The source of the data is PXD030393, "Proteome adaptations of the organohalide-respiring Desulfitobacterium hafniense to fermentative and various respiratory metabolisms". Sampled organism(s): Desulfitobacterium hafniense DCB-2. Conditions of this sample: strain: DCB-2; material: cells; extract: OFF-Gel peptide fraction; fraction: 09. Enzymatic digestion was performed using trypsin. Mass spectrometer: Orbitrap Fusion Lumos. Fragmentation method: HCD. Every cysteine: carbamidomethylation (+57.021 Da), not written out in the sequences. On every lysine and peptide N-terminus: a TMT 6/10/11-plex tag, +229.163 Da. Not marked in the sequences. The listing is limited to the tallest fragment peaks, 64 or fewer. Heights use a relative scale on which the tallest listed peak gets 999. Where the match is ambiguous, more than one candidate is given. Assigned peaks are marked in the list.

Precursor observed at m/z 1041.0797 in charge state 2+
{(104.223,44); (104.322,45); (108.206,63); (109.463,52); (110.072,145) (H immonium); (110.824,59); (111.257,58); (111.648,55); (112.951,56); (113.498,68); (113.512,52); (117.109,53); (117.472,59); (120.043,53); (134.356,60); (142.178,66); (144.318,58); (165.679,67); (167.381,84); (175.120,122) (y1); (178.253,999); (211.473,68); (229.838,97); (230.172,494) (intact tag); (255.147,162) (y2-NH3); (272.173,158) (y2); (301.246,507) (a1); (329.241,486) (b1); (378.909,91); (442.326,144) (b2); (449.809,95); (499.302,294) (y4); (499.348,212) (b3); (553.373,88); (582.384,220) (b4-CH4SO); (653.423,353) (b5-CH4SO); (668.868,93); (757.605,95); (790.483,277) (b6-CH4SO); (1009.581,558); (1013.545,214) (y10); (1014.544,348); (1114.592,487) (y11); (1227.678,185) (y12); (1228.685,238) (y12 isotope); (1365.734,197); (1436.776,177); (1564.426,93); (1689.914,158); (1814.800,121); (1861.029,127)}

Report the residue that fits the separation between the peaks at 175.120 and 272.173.
For a gap of 97.053, the match is proline (P), with residue mass 97.053.

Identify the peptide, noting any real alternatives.
VLGM[Oxidation]AHITGGGLTENIPR
Estimated probability: 99%

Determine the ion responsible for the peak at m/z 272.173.
Identity of m/z 272.173: y2 - the last 2 residues (PR), charge 1+.

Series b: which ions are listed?
b1, b2 and b3.

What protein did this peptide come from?
Phosphoribosylformylglycinamidine cyclo-ligase (purM, B8FP03), residues 238 to 255.